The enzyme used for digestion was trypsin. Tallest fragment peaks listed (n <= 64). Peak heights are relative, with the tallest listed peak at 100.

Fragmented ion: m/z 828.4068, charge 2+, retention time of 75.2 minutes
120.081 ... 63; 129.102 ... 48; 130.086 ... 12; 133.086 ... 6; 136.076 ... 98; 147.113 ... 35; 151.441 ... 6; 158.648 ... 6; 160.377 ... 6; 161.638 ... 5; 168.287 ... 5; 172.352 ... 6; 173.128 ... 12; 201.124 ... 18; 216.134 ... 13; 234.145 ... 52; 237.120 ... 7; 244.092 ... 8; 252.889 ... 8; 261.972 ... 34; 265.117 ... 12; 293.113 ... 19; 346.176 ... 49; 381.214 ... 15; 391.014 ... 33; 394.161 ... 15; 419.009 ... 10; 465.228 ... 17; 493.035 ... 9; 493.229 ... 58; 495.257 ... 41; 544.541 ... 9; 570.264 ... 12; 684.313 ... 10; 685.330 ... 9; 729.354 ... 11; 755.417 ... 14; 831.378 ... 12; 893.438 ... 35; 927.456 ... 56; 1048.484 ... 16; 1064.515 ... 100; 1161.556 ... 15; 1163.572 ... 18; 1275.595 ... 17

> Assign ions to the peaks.
147.113 (y1 +K); 234.145 (y2 +S); 381.214 (y3 +F); 495.257 (y4 +N); 755.417 (y6 +FI); 927.456 (y8 +GD); 1064.515 (y9 +H); 1163.572 (y10 +V); 201.124 (b2 +VT); 493.229 (b4 +YE); 729.354 (b6 +VH); 1048.484 (b9 +GDF); 1161.556 (b10 +I); 1275.595 (b11 +N); 129.102 (y1-H2O); 130.086 (y1-NH3); 216.134 (y2-H2O); 346.176 (b3-H2O); 173.128 (a2); 265.117 (internal TY); 293.113 (internal YE); 394.161 (internal TYE); 120.081 (immonium F); 136.076 (immonium Y)

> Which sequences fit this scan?
* VTYEVHGDFINFSK [confident]

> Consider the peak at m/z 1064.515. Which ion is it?
m/z 1064.515, ion y9, the last 9 residues (HGDFINFSK), charge 1+.

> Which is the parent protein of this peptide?
Outer membrane beta-barrel protein HofC (BB432_07690, A0AAX0RIE3, Helicobacter pylori), residues 30 to 43 (shared; other genes: 13).

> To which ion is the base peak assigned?
Assignment for m/z 1064.515: y9, i.e. the last 9 residues (HGDFINFSK), charge 1+.